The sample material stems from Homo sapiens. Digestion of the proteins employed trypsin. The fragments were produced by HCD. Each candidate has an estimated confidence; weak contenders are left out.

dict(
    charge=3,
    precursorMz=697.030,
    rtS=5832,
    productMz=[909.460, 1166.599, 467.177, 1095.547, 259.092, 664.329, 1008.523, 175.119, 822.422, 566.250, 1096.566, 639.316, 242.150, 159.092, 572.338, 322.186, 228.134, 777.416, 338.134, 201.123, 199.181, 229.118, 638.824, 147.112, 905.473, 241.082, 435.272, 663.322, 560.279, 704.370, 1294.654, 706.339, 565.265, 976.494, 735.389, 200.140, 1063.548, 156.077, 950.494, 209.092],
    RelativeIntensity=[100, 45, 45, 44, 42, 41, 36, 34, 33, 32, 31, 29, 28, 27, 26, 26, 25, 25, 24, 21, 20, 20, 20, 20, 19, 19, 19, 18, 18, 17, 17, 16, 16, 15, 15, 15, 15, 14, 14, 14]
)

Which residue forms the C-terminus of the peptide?
R = arginine.

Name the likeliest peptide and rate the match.
QPEEVVLQASVSSYHLFR
Match confidence: firm, 99%
Competing matches: -

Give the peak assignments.
y1+ 175.119; internal EV-CO 201.123; b2-NH3+ 209.092; internal EV 229.118; internal EE-H2O 241.082; internal LQ 242.150; internal EE 259.092; y2+ 322.186; b3-NH3+ 338.134; y3+ 435.272; b4-NH3+ 467.177; b5-H2O+ 565.265; b5-NH3+ 566.250; y4+ 572.338; y11-H2O++ 638.824; y11-NH3++ 639.316; b6-H2O+ 664.329; y12++ 704.370; y5+ 735.389; b7-H2O+ 777.416; y6+ 822.422; b8-H2O+ 905.473; y7+ 909.460; b9-H2O+ 976.494; y8+ 1008.523; b10-H2O+ 1063.548; y9+ 1095.547; y10+ 1166.599; y11+ 1294.654

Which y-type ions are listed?
y1, y2, y3, y4, y5, y6, y7, y8, y9, y10, y11 and y12.

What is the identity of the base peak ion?
m/z 909.460 is assigned as y7+, that is, the last 7 residues (SSYHLFR), charge 1+.

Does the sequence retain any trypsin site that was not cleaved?
No, none.

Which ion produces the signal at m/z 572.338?
Assignment for m/z 572.338: y4+, i.e. the last 4 residues (HLFR), charge 1+.